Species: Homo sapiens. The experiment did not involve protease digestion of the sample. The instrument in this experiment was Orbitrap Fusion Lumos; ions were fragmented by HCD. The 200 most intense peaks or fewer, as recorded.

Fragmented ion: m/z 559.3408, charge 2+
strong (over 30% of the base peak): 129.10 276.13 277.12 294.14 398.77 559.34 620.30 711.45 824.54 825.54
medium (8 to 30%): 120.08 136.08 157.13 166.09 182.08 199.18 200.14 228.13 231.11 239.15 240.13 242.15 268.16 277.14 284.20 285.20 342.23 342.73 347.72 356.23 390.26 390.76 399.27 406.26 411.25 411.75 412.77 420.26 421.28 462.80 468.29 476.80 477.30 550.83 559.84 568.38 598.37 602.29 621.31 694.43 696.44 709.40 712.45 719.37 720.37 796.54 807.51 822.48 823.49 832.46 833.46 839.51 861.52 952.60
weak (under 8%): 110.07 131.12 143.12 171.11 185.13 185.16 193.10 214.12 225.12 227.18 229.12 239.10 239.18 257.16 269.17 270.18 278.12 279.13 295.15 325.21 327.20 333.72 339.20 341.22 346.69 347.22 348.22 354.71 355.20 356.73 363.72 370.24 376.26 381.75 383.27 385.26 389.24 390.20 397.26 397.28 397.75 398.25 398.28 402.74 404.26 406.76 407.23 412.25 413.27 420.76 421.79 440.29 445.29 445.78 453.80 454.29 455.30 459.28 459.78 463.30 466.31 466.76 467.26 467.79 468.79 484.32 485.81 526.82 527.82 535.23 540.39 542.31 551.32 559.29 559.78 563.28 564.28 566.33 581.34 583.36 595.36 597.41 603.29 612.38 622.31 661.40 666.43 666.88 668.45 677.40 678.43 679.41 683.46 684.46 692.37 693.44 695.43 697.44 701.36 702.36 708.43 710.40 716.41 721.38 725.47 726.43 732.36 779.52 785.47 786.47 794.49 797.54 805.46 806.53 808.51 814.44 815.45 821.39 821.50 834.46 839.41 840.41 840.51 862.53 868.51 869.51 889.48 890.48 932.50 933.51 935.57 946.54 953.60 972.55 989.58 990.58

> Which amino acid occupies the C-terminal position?
Residue: phenylalanine (F).

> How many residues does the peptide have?
Residues: 9.

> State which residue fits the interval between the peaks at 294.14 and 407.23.
Measured gap 113.09 versus residue mass 113.08: a match to leucine or isoleucine (L/I).

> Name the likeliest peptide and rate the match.
KQKVNIIQF
Conf.: confident, 99%

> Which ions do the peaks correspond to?
824.54 b7, 276.13 y2-H2O, 277.12 y2-NH3, 711.45 b6, 294.14 y2, 559.34 parent^2, 825.54 b7 M+1, 166.09 y1, 559.84 parent^2 M+1, 356.23 b6^2, 807.51 b7-NH3, 712.45 b6 M+1, 120.08 imm(F), 476.80 b8^2, 412.77 b7^2, 550.83 parent-NH3^2, 468.29 b8-NH3^2, 952.60 b8, 694.43 b6-NH3, 598.37 b5, 796.54 a7, 477.30 b8^2 M+1, 861.52 y7, 347.72 b6-NH3^2, 277.14 y2-H2O M+1, 240.13 b2-NH3, 239.15 b2-H2O, 484.32 b4, 356.73 b6^2 M+1, 808.51 b7-NH3 M+1, 278.12 y2-NH3 M+1, 953.60 b8 M+1, 385.26 b3, 989.58 y8, 683.46 a6, 404.26 b7-NH3^2, 327.20 internal-VNI, 551.32 parent-NH3^2 M+1, 341.22 internal-NII, 257.16 b2, 990.58 y8 M+1, 467.79 b8-H2O^2, 466.31 b4-H2O, 407.23 y3, 413.27 b7^2 M+1, 806.53 b7-H2O, 468.79 b8-NH3^2 M+1, 797.54 a7 M+1, 581.34 b5-NH3, 862.53 y7 M+1, 440.29 internal-VNII, 693.44 b6-H2O, 695.43 b6-NH3 M+1, 972.55 y8-NH3, 455.30 internal-KVNI, 295.15 y2 M+1, 347.22 b6-H2O^2, 935.57 b8-NH3, 390.20 y3-NH3, 348.22 b6-NH3^2 M+1, 684.46 a6 M+1

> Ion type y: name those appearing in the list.
y1, y2, y3, y7 and y8.

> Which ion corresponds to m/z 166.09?
That's y1 at m/z 166.09, in other words the last residue (F), charge 1+.